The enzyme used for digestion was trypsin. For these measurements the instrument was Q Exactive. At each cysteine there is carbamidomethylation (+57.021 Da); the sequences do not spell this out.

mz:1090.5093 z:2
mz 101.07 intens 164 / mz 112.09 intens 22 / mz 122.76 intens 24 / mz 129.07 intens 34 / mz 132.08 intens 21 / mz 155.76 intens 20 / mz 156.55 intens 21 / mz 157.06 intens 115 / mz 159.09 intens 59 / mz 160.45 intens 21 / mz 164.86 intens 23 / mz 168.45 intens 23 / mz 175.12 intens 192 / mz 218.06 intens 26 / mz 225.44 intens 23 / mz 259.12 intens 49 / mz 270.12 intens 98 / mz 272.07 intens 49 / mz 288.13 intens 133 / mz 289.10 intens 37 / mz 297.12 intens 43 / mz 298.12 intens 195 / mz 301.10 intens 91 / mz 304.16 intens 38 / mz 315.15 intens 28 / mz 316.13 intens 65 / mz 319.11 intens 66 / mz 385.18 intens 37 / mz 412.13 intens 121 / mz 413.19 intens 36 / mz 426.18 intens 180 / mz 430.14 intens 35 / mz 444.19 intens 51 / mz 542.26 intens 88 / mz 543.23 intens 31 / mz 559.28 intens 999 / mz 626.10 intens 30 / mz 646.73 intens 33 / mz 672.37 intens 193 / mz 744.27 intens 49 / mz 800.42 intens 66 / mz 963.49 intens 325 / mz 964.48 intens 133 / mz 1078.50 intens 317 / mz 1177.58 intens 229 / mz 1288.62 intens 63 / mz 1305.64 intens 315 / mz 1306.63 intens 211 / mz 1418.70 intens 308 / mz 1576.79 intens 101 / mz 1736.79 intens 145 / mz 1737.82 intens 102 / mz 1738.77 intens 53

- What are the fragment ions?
  175.12: y1 +R
304.16: y2 +E
559.28: y5 +PSA
672.37: y6 +L
800.42: y7 +Q
963.49: y8 +Y
1078.50: y9 +D
1177.58: y10 +V
1305.64: y11 +Q
1576.79: y14 +GTI
316.13: b2 +EW
444.19: b3 +Q
542.26: y5-17
1288.62: y11-17
298.12: b2-18
426.18: b3-18
744.27: b6-18
288.13: a2
218.06: int(CG)
289.10: int(QC)
301.10: int(CGT-18)
315.15: int(WQ)
319.11: int(CGT)
101.07: imm(Q)
112.09: imm(R-17)
159.09: imm(W)

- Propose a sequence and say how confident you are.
  EWQCGTIQVDYQLPSAER
Match probability: 0.99

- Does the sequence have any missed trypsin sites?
  Count: 0.

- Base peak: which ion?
  Peak at m/z 559.28, assigned y5: the last 5 residues (PSAER), charge 1+.